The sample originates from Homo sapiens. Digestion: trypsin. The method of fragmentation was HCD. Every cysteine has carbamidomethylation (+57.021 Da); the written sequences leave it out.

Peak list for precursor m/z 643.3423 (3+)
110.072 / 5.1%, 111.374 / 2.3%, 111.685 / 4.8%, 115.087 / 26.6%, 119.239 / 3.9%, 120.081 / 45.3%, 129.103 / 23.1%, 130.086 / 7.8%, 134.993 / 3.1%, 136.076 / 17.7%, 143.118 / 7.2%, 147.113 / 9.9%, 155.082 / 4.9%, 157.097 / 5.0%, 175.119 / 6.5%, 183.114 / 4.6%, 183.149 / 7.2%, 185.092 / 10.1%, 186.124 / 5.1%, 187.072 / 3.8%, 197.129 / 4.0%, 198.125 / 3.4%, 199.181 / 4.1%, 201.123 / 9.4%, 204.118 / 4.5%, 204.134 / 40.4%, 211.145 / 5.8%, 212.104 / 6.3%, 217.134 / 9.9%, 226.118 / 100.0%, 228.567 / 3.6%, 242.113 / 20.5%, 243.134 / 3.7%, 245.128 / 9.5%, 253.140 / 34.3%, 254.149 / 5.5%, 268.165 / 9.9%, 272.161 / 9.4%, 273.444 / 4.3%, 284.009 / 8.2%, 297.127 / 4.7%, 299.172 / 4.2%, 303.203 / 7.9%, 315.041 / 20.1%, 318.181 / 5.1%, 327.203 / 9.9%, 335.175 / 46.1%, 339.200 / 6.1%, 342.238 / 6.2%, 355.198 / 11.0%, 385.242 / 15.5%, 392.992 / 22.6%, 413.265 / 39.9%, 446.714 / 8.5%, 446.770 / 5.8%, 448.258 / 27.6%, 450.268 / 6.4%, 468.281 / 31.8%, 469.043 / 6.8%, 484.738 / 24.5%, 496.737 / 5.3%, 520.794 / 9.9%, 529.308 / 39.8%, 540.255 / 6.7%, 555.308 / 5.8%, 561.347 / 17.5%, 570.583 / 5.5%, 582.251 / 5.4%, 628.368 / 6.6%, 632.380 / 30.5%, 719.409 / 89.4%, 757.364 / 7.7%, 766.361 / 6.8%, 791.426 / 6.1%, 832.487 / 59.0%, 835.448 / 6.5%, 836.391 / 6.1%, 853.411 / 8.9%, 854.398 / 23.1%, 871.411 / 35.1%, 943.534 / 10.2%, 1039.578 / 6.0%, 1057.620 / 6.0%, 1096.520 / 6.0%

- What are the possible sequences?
  SPGLLSSDNPQLSALLMGK (confidence 99%)

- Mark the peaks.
  129.10 [y1-H2O], 130.09 [y1-NH3], 147.11 [y1], 155.08 [internal-PG], 157.10 [a2], 183.11 [internal-LS-H2O], 185.09 [b2], 186.12 [y2-H2O], 198.13 [internal-PQ-CO], 201.12 [internal-LS], 204.13 [y2], 212.10 [internal-NP], 226.12 [internal-PQ], 242.11 [b3], 254.15 [internal-LSA-H2O], 268.17 [internal-PGL], 272.16 [internal-LSA], 327.20 [a4], 335.18 [y3], 339.20 [internal-PQL], 355.20 [b4], 385.24 [internal-LSAL], 448.26 [y4], 450.27 [b5-H2O], 468.28 [b5], 520.79 [y10-NH3++], 529.31 [y10++], 555.31 [b6], 561.35 [y5], 632.38 [y6], 719.41 [y7], 757.36 [b8], 832.49 [y8], 835.45 [y16-NH3++], 853.41 [b9-H2O], 854.40 [b9-NH3], 871.41 [b9], 943.53 [y9-NH3], 1039.58 [y10-H2O], 1057.62 [y10], 1096.52 [b11]

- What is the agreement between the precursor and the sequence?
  -1.8 ppm, based on a calculated m/z of 643.3434.

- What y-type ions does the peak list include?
  y1, y2, y3, y4, y5, y6, y7, y8 and y10.